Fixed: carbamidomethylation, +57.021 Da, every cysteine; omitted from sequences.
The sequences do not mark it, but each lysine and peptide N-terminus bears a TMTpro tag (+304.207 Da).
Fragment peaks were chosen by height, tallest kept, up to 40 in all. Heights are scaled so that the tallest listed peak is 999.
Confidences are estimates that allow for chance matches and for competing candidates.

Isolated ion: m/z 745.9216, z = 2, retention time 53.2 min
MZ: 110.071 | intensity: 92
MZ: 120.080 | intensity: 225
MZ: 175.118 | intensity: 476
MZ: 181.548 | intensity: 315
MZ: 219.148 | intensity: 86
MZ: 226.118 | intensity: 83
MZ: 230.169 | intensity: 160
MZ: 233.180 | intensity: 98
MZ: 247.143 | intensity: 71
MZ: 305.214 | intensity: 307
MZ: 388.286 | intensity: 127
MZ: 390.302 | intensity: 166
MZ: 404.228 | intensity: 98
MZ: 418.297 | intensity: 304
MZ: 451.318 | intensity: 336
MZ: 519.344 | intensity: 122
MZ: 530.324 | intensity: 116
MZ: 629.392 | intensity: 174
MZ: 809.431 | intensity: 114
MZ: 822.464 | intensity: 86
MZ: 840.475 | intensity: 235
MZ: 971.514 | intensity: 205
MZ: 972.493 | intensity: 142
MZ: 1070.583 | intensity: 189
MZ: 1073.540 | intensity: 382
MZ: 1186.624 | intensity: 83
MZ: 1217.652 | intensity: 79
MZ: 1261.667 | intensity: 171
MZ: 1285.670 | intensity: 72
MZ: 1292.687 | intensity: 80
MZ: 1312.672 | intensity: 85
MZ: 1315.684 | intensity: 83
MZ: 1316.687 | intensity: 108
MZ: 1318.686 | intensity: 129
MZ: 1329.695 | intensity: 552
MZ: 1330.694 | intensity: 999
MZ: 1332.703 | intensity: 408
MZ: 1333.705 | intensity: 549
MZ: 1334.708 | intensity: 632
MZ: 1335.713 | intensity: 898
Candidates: {"LTYGTMVFVR": "99%"}
Modified residues: only the fixed ones | Formula: C63[13C]7H112N14[15N]2O17S | Precursor mass error: -0.1 ppm | Intensity explained: 32% | Bonds covered: 8 of 9 | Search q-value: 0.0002
Peak identities:
MZ: 110.071 | intensity: 92 | annotation: unknown
MZ: 120.080 | intensity: 225 | annotation: immonium F
MZ: 175.118 | intensity: 476 | annotation: y1
MZ: 181.548 | intensity: 315 | annotation: unknown
MZ: 219.148 | intensity: 86 | annotation: unknown
MZ: 226.118 | intensity: 83 | annotation: unknown
MZ: 230.169 | intensity: 160 | annotation: unknown
MZ: 233.180 | intensity: 98 | annotation: unknown
MZ: 247.143 | intensity: 71 | annotation: unknown
MZ: 305.214 | intensity: 307 | annotation: intact tag
MZ: 388.286 | intensity: 127 | annotation: unknown
MZ: 390.302 | intensity: 166 | annotation: a1
MZ: 404.228 | intensity: 98 | annotation: y3-17
MZ: 418.297 | intensity: 304 | annotation: b1
MZ: 451.318 | intensity: 336 | annotation: unknown
MZ: 519.344 | intensity: 122 | annotation: b2
MZ: 530.324 | intensity: 116 | annotation: unknown
MZ: 629.392 | intensity: 174 | annotation: unknown
MZ: 809.431 | intensity: 114 | annotation: y7
MZ: 822.464 | intensity: 86 | annotation: b5-18
MZ: 840.475 | intensity: 235 | annotation: b5
MZ: 971.514 | intensity: 205 | annotation: b6
MZ: 972.493 | intensity: 142 | annotation: y8
MZ: 1070.583 | intensity: 189 | annotation: b7
MZ: 1073.540 | intensity: 382 | annotation: y9
MZ: 1186.624 | intensity: 83 | annotation: unknown
MZ: 1217.652 | intensity: 79 | annotation: b8
MZ: 1261.667 | intensity: 171 | annotation: unknown
MZ: 1285.670 | intensity: 72 | annotation: unknown
MZ: 1292.687 | intensity: 80 | annotation: unknown
MZ: 1312.672 | intensity: 85 | annotation: unknown
MZ: 1315.684 | intensity: 83 | annotation: unknown
MZ: 1316.687 | intensity: 108 | annotation: unknown
MZ: 1318.686 | intensity: 129 | annotation: unknown
MZ: 1329.695 | intensity: 552 | annotation: unknown
MZ: 1330.694 | intensity: 999 | annotation: unknown
MZ: 1332.703 | intensity: 408 | annotation: unknown
MZ: 1333.705 | intensity: 549 | annotation: unknown
MZ: 1334.708 | intensity: 632 | annotation: unknown
MZ: 1335.713 | intensity: 898 | annotation: unknown

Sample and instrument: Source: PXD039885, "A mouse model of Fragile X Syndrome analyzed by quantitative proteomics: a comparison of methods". Taxon: Mus musculus. Recorded for this sample: material: cerebellum; tmt mix: wild type and Fmr1 knockout. Protein digestion was performed with trypsin. MS/MS on Orbitrap Eclipse, fragmentation by HCD.